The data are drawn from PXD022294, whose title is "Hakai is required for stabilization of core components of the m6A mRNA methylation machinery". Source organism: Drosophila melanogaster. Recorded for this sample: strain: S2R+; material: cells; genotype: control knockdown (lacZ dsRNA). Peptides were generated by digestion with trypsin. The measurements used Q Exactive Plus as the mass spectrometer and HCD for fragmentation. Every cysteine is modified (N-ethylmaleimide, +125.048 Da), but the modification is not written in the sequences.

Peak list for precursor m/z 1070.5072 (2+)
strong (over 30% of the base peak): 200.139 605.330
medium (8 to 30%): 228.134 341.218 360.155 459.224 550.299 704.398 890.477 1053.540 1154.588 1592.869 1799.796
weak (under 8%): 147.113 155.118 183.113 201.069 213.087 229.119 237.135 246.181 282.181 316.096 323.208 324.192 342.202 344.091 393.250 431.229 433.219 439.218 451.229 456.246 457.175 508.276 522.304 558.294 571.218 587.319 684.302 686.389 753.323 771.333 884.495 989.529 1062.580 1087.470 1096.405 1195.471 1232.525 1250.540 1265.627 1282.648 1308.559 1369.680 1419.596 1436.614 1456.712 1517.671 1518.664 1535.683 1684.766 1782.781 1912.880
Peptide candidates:
1. NLLDCSSQTYWVPDFVK: very high, 99%
Modified residues: only the fixed ones
Formula: C98H142N22O30S
Calculated mass: 2138.9983 Da
Matched intensity: 85%
Taxon: Drosophila melanogaster
Observed mass: 2139.000 Da
Fragment annotation: 147.113 is y1, 200.139 is a2, 213.087 is PD internal, 228.134 is b2, 229.119 is LD internal, 246.181 is y2, 316.096 is CS internal, 323.208 is b3-18, 324.192 is b3-17, 341.218 is b3, 342.202 is LLD internal, 344.091 is DC internal, 360.155 is PDF internal, 393.250 is y3, 439.218 is b4-17, 456.246 is b4, 457.175 is LDC internal, 459.224 is VPDF internal, 508.276 is y4, 587.319 is y5-18, 605.330 is y5, 684.302 is b5, 686.389 is y6-18, 704.398 is y6, 753.323 is b6-18, 771.333 is b6, 890.477 is y7, 1053.540 is y8, 1087.470 is b9, 1154.588 is y9, 1232.525 is b10-18, 1250.540 is b10, 1265.627 is y10-17, 1282.648 is y10, 1369.680 is y11, 1419.596 is b11-17, 1436.614 is b11, 1456.712 is y12, 1517.671 is b12-18, 1518.664 is b12-17, 1535.683 is b12, 1684.766 is y13, 1782.781 is y14-17, 1799.796 is y14, 1912.880 is y15